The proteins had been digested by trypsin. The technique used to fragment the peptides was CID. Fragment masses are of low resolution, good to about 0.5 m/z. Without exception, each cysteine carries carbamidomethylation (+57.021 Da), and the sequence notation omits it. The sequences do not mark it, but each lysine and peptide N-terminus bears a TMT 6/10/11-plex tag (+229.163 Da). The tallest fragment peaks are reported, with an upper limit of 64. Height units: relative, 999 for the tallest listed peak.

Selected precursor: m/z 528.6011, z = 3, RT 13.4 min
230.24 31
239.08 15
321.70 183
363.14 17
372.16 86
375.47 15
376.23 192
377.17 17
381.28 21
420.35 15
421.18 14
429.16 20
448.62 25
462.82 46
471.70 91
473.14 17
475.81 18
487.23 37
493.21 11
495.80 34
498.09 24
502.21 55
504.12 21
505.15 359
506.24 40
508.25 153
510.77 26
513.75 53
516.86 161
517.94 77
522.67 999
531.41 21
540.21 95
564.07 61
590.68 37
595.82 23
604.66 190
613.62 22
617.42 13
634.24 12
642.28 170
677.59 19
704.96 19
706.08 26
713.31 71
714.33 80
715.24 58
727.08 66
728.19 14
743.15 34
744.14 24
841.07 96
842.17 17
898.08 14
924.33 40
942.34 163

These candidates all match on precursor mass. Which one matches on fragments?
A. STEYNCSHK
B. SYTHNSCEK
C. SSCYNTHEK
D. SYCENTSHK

The peptide is SSCYNTHEK (C). Ion types: b and y; matched: 4 for A, 6 for B, 16 for C and 5 for D.

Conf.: secure
Peak identities:
376.23 → y1 +K
505.15 → y2 +E
642.28 → y3 +H
321.70 → y3^2
743.15 → y4 +T
372.16 → y4^2
429.16 → y5^2 +N
510.77 → y6^2 +Y
590.68 → y7^2 +C
564.07 → b3 +SSC
727.08 → b4 +Y
841.07 → b5 +N
942.34 → b6 +T
471.70 → b6^2
540.21 → b7^2 +H
604.66 → b8^2 +E
487.23 → y2-18
924.33 → b6-18
522.67 → prec-18^3
377.17 → y1+i
506.24 → y2+i
728.19 → b4+i
842.17 → b5+i